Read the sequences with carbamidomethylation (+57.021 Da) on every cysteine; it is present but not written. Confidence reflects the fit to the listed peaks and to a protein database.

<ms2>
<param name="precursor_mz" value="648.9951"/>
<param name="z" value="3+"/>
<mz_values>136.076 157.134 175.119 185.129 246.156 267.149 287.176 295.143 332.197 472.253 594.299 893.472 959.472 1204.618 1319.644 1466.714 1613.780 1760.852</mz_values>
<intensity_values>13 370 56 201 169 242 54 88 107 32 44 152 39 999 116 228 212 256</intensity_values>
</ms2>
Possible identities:
1) AIFFFDPVDQHRPEAR (0.99)
Elemental formula: C90H129N25O24; Share of listed intensity explained: 97%; Bond coverage: 9 of 15; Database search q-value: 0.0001; From protein: tRNA-guanine(15) transglycosylase (tgtA, A0A060HIV8); Protein positions: 363-378; Residues the ladder does not order: A1-I2, P7-D9, Q10-R12, P13-E14
Peaks accounted for:
157.134 → a2
175.119 → y1
185.129 → b2
246.156 → y2
267.149 → internal FF-CO
295.143 → internal FF
332.197 → b3
472.253 → y4
594.299 → y10-NH3++
893.472 → y7
1204.618 → y10
1319.644 → y11
1466.714 → y12
1613.780 → y13
1760.852 → y14

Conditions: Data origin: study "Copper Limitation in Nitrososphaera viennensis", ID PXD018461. Origin (species): Nitrososphaera viennensis EN76. Recorded for this sample: strain: EN76; material: cells; treatment: copper limitation (TETA chelator); time: 13 days; extract: TRIzol protein extract. Digested with trypsin. Measurements were performed with Q Exactive Plus as the instrument. The peak lists were processed by MaxQuant, which moves fragments of known charge to their 1+ m/z.